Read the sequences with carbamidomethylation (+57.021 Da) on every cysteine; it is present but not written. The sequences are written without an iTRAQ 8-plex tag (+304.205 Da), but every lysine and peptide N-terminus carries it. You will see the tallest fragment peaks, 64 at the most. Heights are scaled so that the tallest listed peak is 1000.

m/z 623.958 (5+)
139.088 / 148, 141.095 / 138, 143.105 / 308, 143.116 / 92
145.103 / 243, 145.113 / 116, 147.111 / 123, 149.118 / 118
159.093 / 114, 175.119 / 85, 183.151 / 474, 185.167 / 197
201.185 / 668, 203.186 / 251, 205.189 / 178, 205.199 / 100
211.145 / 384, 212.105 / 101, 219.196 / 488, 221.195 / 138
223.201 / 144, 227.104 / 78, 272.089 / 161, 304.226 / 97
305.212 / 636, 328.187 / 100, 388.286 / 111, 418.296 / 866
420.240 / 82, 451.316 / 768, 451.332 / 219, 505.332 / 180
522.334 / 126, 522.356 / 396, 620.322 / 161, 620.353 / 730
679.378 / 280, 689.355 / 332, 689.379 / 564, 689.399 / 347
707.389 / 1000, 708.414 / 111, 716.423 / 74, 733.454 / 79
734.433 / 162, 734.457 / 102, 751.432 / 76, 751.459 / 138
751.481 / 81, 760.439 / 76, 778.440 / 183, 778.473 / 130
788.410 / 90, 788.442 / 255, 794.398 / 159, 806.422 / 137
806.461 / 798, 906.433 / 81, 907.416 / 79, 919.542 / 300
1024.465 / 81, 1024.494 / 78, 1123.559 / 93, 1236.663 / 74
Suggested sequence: ISDSVLVDMKDTEPLIQTAK, fairly high, 90%
Formula: C116[13C]21H235N32[15N]3O43S
Explained intensity: 56%
Bond coverage: 9 of 19
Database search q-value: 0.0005
Residues the ladder does not order: V7-I16, Q17-T18
Explained peaks:
PL-CO internal	183.15
PL internal	211.15
EP internal	227.10
intact tag	305.21
LVD internal	328.19
b1	418.30
y1	451.32
b2	505.33
y2	522.36
b3	620.35
DMK internal	679.38
b4-H2O	689.38
b4	707.39
y4-H2O	733.45
y4-NH3	734.43
y4	751.46
VDMK internal	778.44
b5-H2O	788.44
DMKD internal	794.40
b5	806.46
b6	919.54

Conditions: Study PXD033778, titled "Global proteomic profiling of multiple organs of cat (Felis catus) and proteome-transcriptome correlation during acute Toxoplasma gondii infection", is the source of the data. The sample derives from Felis catus. Recorded for this sample: time: 7 days post-infection. Digested with trypsin. The instrument was TripleTOF 5600.